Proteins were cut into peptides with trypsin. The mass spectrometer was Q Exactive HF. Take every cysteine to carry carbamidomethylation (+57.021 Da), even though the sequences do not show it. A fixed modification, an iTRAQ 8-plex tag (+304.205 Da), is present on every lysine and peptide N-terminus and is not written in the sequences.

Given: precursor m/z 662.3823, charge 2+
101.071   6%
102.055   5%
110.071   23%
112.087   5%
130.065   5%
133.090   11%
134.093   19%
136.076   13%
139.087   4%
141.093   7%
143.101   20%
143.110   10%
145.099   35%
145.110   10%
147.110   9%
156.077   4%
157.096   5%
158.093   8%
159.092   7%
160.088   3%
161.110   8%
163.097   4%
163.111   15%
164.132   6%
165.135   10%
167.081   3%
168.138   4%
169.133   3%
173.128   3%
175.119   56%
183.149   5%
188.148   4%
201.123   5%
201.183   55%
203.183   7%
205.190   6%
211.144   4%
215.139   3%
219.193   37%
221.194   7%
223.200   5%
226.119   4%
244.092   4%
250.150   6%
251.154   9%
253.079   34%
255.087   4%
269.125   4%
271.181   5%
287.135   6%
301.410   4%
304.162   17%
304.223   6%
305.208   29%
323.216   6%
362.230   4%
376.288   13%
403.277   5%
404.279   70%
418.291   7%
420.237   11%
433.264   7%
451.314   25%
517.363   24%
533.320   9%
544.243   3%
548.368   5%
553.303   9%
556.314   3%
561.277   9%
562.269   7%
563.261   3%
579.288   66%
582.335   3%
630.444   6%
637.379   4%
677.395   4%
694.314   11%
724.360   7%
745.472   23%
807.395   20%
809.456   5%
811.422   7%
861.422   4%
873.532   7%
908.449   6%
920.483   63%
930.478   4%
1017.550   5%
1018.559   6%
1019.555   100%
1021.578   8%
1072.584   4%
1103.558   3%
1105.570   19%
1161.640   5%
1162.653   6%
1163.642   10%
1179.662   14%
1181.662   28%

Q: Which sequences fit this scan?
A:
1) VILDQFER [99%]

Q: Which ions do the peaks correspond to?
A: 175.119 = y1, 304.162 = y2, 579.288 = y4, 694.314 = y5, 807.395 = y6, 920.483 = y7, 404.279 = b1, 517.363 = b2, 630.444 = b3, 745.472 = b4, 873.532 = b5, 158.093 = y1-17, 287.135 = y2-17, 561.277 = y4-18, 376.288 = a1, 101.071 = immonium Q, 102.055 = immonium E, 112.087 = immonium R-17

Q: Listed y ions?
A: y1, y2, y4, y5, y6 and y7.

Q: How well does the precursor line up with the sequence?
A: From the calculated m/z, 662.3823, an error of 0.0 ppm follows.

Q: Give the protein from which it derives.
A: Dual oxidase 2 (C7M84_007990, A0A423TAX5), residues 505 to 512.

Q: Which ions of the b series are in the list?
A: b1, b2, b3, b4 and b5.